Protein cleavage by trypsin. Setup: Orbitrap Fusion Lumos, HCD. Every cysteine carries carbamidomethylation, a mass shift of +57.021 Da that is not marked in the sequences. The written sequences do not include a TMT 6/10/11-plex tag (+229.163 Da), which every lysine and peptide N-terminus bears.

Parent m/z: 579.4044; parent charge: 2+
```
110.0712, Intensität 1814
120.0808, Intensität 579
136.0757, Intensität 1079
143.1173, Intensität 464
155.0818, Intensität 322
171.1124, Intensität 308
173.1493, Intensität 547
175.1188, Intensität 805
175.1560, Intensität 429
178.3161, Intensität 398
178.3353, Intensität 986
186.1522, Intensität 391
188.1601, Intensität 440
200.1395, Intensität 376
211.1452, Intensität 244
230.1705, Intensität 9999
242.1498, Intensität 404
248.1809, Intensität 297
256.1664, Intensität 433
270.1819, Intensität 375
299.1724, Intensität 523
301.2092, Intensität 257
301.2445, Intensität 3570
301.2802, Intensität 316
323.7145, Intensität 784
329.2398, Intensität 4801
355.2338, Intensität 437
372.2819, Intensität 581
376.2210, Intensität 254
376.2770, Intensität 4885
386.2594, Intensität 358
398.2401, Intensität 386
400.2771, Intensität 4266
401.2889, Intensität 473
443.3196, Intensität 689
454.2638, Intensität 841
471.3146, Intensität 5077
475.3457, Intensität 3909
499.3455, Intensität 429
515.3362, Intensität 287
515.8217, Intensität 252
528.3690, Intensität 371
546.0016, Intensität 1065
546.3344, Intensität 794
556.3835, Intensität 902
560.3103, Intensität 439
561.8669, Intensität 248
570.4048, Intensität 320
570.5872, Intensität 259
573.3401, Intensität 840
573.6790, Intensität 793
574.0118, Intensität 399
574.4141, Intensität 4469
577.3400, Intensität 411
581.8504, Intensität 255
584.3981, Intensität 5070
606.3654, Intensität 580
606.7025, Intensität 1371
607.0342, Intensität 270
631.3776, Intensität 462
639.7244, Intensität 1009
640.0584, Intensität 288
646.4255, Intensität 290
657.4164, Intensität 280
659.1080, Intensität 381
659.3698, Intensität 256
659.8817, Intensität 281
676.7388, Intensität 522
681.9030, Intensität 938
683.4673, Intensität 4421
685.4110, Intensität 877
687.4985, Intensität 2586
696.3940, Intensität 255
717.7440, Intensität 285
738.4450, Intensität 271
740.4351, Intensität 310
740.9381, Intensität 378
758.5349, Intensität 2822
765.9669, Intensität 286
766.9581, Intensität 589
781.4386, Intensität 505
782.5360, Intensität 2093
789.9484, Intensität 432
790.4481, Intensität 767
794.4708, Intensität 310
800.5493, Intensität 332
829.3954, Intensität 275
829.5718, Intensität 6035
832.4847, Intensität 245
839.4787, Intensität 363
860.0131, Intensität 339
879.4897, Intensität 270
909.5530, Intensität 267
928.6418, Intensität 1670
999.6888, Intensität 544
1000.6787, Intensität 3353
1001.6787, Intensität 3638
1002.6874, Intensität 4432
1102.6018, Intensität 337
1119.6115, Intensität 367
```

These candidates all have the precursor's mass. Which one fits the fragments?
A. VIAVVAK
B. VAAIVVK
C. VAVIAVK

Which one? B, VAAIVVK.

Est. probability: 99%
What each peak is: 230.1705 (cleaved tag) | 829.5718 (y6) | 471.3146 (b3) | 584.3981 (b4) | 376.2770 (y1) | 329.2398 (b1) | 574.4141 (y3) | 683.4673 (b5) | 400.2771 (b2) | 475.3457 (y2) | 301.2445 (a1) | 758.5349 (y5) | 687.4985 (y4) | 782.5360 (b6) | 443.3196 (a3) | 372.2819 (a2) | 355.2338 (int. AAIV) | 256.1664 (int. AAI) | 570.4048 (parent-18(2+))